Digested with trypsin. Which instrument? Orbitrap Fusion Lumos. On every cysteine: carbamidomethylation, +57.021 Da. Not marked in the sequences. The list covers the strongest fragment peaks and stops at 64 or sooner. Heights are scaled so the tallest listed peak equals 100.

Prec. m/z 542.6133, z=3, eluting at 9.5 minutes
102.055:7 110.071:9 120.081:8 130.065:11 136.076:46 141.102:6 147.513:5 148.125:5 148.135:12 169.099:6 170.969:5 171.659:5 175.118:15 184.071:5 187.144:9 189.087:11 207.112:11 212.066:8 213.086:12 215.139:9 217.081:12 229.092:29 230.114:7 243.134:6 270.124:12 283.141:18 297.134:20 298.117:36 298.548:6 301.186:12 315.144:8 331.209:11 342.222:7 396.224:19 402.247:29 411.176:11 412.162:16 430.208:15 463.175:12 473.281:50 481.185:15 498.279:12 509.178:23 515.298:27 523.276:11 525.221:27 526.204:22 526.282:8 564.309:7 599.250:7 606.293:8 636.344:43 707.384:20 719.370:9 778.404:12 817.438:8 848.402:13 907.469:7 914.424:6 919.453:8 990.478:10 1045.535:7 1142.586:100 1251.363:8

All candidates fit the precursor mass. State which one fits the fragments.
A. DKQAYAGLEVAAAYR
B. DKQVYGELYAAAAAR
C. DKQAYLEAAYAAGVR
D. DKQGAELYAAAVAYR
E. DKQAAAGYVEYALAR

(C)

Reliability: high, 99%
Peaks accounted for: y1 175.118, y3 331.209, y4 402.247, y5 473.281, y6 636.344, y7 707.384, y9 907.469, b5 606.293, b6 719.370, b7 848.402, b8 919.453, b9 990.478, Imm-E 102.055, Imm-Y 136.076